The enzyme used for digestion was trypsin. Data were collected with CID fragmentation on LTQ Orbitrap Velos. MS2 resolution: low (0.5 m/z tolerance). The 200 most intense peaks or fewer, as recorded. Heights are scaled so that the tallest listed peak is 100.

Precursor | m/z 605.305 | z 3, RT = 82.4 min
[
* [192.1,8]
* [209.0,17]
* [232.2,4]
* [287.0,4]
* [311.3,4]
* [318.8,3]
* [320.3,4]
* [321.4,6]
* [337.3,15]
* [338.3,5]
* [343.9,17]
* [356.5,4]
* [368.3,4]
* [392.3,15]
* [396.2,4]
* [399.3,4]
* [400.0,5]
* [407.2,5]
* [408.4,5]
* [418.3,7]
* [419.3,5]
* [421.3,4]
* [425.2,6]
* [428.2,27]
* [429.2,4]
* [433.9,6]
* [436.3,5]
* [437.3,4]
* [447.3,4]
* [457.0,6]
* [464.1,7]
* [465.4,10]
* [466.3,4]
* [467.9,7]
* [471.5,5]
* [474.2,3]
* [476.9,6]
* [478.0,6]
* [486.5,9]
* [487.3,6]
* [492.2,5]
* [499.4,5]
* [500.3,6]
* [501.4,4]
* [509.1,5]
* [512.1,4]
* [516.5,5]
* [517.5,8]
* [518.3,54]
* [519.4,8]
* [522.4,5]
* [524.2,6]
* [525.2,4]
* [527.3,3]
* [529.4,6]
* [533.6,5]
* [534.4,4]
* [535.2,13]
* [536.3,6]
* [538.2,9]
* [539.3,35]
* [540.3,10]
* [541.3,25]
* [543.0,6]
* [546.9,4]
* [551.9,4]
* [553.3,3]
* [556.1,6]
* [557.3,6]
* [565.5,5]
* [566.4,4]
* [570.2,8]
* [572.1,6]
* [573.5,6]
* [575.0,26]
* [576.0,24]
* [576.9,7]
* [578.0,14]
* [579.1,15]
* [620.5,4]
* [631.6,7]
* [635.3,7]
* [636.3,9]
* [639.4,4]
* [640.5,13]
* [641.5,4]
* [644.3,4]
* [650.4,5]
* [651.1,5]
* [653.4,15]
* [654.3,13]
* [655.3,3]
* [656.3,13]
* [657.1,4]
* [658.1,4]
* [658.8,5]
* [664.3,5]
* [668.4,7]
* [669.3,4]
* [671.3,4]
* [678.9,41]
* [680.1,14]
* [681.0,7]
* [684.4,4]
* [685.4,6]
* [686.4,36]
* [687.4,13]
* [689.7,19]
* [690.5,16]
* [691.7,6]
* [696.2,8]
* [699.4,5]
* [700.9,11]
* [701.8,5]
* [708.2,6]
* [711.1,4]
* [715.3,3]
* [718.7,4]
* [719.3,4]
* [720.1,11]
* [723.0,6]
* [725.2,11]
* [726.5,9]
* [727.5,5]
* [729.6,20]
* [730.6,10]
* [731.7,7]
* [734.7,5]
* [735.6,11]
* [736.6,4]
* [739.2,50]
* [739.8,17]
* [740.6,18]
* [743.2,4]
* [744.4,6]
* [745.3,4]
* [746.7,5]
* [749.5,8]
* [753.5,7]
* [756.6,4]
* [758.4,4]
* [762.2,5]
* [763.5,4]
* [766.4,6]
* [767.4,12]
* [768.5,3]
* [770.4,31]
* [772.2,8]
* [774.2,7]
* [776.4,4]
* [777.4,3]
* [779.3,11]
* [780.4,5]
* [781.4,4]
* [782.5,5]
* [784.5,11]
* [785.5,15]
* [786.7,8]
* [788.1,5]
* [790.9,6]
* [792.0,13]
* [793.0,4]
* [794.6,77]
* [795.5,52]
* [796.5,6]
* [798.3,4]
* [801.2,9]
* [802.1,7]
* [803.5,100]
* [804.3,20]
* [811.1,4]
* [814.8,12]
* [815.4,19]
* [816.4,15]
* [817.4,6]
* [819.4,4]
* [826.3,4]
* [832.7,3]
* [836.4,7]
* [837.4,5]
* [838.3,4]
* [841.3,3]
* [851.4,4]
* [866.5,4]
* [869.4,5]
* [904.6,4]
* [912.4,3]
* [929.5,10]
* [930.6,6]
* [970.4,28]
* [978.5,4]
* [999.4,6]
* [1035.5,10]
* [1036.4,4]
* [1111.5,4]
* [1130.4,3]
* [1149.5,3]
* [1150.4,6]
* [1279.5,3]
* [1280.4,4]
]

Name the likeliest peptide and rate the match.
AHQVVEDGYEFFAK[Label:13C(6)15N(2)]R[Label:13C(6)15N(4)]
How sure: 99%
Could also be: none found

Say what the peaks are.
803.5 y13²⁺; 794.6 y13-H2O²⁺; 518.3 y8²⁺; 739.2 y12²⁺; 686.4 y5; 539.3 y4; 689.7 y11²⁺; 815.4 y6; 209.0 b2; 343.9 y5²⁺; 392.3 y3; 337.3 b3; 535.2 b5; 640.5 y10²⁺; 687.4 y5 M+1; 779.3 b7; 1035.5 y8; 540.3 y4 M+1; 636.3 a6; 836.4 b8; 536.3 b5 M+1; 999.4 b9; 664.3 b6; 780.4 b7 M+1; 436.3 b4; 1036.4 y8 M+1; 978.5 y7

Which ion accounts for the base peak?
What appears at m/z 803.5 is y13²⁺, namely the last 13 residues (QVVEDGYEFFAKR), charge 2+.

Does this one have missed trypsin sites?
None.

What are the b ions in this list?
b2, b3, b4, b5, b6, b7, b8 and b9.

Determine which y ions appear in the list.
y3, y4, y5, y6, y7, y8, y10, y11, y12 and y13.